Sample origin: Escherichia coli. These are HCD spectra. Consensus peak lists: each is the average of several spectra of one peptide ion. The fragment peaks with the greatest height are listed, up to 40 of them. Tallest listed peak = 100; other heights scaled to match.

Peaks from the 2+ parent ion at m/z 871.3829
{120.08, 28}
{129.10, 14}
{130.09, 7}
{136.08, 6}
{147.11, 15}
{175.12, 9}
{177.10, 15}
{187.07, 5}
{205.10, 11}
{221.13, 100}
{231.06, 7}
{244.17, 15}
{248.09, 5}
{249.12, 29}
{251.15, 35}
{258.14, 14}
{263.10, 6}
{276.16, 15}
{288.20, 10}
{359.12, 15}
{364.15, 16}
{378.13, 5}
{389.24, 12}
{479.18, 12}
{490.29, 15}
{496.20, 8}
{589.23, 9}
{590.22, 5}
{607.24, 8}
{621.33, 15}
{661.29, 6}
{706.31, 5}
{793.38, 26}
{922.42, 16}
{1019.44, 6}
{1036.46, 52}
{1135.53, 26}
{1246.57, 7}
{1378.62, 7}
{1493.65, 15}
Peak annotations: y1 (147.11), y2 (276.16), y3 (389.24), y4 (490.29), y5 (621.33), y7 (793.38), y8 (922.42), y9 (1036.46), y10 (1135.53), y12 (1378.62), y13 (1493.65), b2 (249.12), b3 (364.15), b4 (479.18), b5 (607.24), b6 (706.31), y1-H2O (129.10), y1-NH3 (130.09), y2-H2O (258.14), y9-NH3 (1019.44), y11-NH3 (1246.57), b5-H2O (589.23), a2 (221.13), int. EG (187.07), int. DD (231.06), int. FD (263.10), int. DDQ (359.12), int. FDD (378.13), imm. F (120.08), b5-H2O isotope (590.22)
Assignment: TFDDQVNEGDMTIEK
Probability correct: 0.99
Molecular formula: C72H112N18O30S; Monoisotopic mass: 1740.7512 Da; Matched intensity: 81%; From protein: Iron-sulfur cluster insertion protein ErpA (erpA, P0ACC3); Position in protein: 50-64; Residues whose order the peaks leave open: T1-F2, G9-D10